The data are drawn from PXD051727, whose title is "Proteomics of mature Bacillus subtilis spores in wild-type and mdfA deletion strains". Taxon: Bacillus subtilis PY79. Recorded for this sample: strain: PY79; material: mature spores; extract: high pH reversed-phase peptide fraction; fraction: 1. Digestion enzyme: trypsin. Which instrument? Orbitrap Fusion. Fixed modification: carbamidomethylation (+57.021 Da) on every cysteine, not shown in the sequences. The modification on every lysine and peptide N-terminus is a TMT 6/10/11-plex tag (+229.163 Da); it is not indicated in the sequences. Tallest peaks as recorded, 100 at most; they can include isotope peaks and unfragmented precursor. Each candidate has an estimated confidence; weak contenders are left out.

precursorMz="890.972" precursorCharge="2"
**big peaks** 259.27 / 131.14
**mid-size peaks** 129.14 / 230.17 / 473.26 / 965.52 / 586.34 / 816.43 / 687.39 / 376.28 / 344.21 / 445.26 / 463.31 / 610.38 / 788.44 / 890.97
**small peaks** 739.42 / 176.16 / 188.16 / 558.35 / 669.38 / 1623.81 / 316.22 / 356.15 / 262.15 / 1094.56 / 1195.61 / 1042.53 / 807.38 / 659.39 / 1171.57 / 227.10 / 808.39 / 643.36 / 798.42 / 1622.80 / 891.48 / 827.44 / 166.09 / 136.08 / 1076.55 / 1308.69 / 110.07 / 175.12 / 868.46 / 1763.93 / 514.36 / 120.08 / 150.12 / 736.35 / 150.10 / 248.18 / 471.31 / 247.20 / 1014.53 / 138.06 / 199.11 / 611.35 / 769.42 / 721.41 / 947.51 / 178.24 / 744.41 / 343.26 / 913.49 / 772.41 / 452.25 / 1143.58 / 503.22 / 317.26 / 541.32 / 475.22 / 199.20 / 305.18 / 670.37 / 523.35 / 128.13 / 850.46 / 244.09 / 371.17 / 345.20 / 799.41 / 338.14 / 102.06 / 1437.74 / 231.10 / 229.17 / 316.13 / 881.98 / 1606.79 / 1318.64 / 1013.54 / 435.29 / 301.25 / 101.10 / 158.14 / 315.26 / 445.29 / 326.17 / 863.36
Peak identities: y1 = 376.28; y2 = 463.31; y3 = 610.38; y4 = 739.42; y5 = 868.46; y6 = 965.52; y7 = 1094.56; y8 = 1195.61; y9 = 1308.69; y10 = 1437.74; b1 = 344.21; b2 = 473.26; b3 = 586.34; b4 = 687.39; b5 = 816.43; b6 = 913.49; b7 = 1042.53; b8 = 1171.57; b9 = 1318.64; y2-H2O = 445.29; y4-H2O = 721.41; y5-H2O = 850.46; y6-H2O = 947.51; y7-H2O = 1076.55; b4-H2O = 669.38; b5-H2O = 798.42; a1 = 316.22; a2 = 445.26; a3 = 558.35; a4 = 659.39; a5 = 788.44; a7 = 1014.53; a8 = 1143.58; precursor-H2O(2+) = 881.98; precursor(2+) = 890.97; internal-EP-CO = 199.11; internal-EP = 227.10; internal-TE = 231.10; internal-EPE-H2O = 338.14; internal-EPE = 356.15; internal-PEEF = 503.22; immonium E = 102.06; immonium F = 120.08; whole tag = 230.17; reporter ion = 128.13; reporter ion = 129.14; reporter ion = 131.14; precursor(2+) iso1 = 891.48
Rank 1: NELTEPEEFSK
Estimated probability: 99%
Elemental formula: C73[13C]8H127N15[15N]2O27; Monoisotopic mass: 1779.9296 Da; Protein: ATP-dependent DNA helicase PcrA (pcrA, O34580); Residues: 153-163; Organism: Bacillus subtilis; Measured neutral mass: 1779.929 Da